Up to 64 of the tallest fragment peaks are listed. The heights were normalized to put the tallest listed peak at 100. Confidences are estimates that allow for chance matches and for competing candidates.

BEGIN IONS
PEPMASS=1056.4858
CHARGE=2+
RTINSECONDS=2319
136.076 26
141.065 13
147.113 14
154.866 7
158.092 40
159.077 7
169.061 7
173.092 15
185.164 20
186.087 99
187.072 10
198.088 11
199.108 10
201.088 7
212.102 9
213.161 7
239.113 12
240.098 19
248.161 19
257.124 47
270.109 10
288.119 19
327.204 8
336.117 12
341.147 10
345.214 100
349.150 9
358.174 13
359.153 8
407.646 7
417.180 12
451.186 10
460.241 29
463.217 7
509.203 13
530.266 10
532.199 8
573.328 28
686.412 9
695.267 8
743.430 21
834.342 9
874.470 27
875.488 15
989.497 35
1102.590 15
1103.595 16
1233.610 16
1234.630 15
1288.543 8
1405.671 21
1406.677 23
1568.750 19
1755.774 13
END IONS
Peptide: NAATGEYGDMIDMGILDPTK
ID confidence: very strong
Molecular formula: C89H142N22O33S2 | Protein match: Chaperonin GroEL (groL, A0ABD4KMS5) | Residues: 479-498 | Species: Vibrio anguillarum | Cleavage: one end was not made by the enzyme
Fragment matches: 147.113: y1 +K; 248.161: y2 +T; 345.214: y3 +P; 460.241: y4 +D; 573.328: y5 +L; 686.412: y6 +I; 743.430: y7 +G; 874.470: y8 +M; 989.497: y9 +D; 1102.590: y10 +I; 1233.610: y11 +M; 1405.671: y13 +GD; 1568.750: y14 +Y; 186.087: b2 +NA; 257.124: b3 +A; 358.174: b4 +T; 327.204: y3-18; 169.061: b2-17; 239.113: b3-18; 240.098: b3-17; 341.147: b4-17; 158.092: a2; 141.065: internal-TG-18; 159.077: internal-TG; 173.092: internal-AT; 187.072: internal-GE; 199.108: internal-PT; 270.109: internal-TGE-18; 288.119: internal-TGE; 336.117: internal-YGD; 417.180: internal-GDMI; 451.186: internal-TGEY; 136.076: Y immonium; 1103.595: y10 M+1; 1406.677: y13 M+1

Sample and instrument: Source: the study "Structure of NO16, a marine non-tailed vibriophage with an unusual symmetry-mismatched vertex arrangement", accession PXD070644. The study's record names Vibrio anguillarum and Elsinorevirus NO16. Conditions of this sample: material: SDS-PAGE gel band (60 kDa) of purified phage preparation; extract: in-gel trypsin digestion. Proteolysis: trypsin. Fragmentation: HCD; instrument: Orbitrap Exploris 240.